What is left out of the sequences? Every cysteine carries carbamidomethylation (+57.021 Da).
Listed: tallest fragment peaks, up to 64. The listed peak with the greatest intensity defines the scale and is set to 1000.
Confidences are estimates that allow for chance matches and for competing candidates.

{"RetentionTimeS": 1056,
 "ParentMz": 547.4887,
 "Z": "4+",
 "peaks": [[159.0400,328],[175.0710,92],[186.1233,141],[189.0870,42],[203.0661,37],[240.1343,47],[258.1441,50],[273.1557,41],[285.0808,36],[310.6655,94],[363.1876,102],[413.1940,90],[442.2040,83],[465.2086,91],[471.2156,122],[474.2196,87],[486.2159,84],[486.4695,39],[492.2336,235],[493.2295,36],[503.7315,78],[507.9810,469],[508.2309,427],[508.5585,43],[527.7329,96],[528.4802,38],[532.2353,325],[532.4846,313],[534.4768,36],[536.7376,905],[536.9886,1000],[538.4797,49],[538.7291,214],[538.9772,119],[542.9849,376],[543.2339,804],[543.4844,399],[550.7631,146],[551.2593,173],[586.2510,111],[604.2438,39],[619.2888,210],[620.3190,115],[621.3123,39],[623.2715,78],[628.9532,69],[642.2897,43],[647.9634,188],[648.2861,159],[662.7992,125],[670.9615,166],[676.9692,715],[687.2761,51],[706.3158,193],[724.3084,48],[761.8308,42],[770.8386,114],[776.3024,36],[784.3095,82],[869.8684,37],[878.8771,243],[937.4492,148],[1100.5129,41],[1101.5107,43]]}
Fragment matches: y3+ +SEK (363.1876), y4+ +E (492.2336), y5+ +K (620.3190), y5++ (310.6655), y8+ +STE (937.4492), y9+ +Y (1100.5129), y9++ (550.7631), y10++ +H (619.2888), y10+++ (413.1940), y11++ +S (662.7992), y11+++ (442.2040), y12++ +S (706.3158), y12+++ (471.2156), y13++ +E (770.8386), y15++ +SE (878.8771), y15+++ (586.2510), b2+ +DS (203.0661), b7+ (776.3024), b14++ (784.3095), y2-H2O+ (258.1441), y4-H2O+ (474.2196), y13-H2O++ (761.8308), y15-H2O++ (869.8684), a2+ (175.0710), parent-H2O++++ (542.9849), parent-NH3++++ (543.2339), parent-NH3++++ 13C (543.4844), y9+ 13C (1101.5107)
Top candidate: DSGK(carb)SEESSHYSTEKESEK
P(correct): 0.55
Alternatives: (carb)-DSGKSEESSHYSTEKESEK (prob. 0.25)
Measured neutral mass: 2185.926 Da

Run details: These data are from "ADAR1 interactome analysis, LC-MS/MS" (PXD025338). The sample was taken from Homo sapiens. Transduced HEK-293T cells lysed in 1% NP-40; anti-FLAG or anti-MYC immunoprecipitation, urea wash and 8 M urea elution; LC-MS/MS on Q Exactive, searched as human isoforms database. Digestion: trypsin. Acquisition: HCD on Q Exactive.